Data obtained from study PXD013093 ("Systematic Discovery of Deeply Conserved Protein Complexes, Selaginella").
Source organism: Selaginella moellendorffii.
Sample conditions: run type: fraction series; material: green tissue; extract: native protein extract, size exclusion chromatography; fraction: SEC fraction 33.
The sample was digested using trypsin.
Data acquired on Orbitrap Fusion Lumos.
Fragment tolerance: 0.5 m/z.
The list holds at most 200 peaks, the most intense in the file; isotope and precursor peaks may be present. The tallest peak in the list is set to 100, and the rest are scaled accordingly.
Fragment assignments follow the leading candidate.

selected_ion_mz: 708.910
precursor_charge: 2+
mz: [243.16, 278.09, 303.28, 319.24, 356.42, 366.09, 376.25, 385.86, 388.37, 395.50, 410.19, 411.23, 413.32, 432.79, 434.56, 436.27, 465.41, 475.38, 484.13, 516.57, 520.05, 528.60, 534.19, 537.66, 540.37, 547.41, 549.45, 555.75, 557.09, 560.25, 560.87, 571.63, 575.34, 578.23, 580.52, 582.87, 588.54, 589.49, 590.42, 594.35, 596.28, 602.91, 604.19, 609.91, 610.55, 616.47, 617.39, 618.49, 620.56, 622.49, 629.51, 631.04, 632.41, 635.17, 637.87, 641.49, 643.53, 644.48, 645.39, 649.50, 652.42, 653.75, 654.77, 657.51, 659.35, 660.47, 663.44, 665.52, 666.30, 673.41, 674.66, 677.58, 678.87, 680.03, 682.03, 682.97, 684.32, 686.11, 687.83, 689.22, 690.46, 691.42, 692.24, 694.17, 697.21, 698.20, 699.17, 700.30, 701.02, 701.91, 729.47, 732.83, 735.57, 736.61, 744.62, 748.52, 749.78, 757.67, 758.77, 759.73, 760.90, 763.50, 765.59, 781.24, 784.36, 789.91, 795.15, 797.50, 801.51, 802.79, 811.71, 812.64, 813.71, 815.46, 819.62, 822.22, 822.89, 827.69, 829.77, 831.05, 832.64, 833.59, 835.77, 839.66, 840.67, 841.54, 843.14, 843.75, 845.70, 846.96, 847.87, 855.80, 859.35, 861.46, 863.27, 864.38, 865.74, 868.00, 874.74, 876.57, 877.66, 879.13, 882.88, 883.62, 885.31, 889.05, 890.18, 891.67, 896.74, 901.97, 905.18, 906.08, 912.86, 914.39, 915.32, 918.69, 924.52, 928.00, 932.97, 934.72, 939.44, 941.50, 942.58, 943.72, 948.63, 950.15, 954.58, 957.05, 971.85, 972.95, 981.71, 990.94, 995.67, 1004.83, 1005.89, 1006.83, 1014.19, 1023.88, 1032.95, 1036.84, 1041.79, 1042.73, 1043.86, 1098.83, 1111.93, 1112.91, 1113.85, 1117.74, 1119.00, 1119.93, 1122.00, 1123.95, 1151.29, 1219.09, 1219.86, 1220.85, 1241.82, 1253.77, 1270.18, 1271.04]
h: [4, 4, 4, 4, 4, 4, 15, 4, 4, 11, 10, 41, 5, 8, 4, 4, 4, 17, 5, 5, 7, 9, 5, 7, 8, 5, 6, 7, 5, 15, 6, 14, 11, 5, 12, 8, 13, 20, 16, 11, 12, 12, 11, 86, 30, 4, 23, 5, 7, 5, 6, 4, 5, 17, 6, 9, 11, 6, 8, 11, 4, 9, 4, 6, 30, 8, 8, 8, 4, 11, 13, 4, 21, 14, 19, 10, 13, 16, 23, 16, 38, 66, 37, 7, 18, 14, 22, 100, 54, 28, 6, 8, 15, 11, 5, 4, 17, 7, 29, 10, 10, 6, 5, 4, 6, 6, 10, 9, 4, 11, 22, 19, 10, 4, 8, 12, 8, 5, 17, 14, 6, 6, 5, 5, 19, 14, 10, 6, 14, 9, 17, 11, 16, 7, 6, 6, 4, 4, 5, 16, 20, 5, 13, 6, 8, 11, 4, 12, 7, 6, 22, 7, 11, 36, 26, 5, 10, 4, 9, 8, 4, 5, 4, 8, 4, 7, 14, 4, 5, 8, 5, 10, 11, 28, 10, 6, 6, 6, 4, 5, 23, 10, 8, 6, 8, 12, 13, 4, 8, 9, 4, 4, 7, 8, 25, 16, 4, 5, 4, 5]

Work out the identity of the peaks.
y4	376.25
y5 +V	475.38
y6 +L	588.54
y8 +GL	758.77
y10 +DM	1004.83
y11 +L	1117.74
y12 2+ +T	609.91
b5	528.60
b6 +M	659.35
b8 +GL	829.77
b10 +LV	1041.79
b11 +A	1112.91
b13 +GT	1271.04
b4-H2O	395.50
b6-H2O	641.49
b8-H2O	811.71
b10-H2O	1023.88
precursor-H2O 2+	700.30
b6 13C	660.47
y8 13C	759.73
y10 13C	1005.89
b10 13C	1042.73

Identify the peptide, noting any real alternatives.
VVTLDMGLLVAGTK [99%]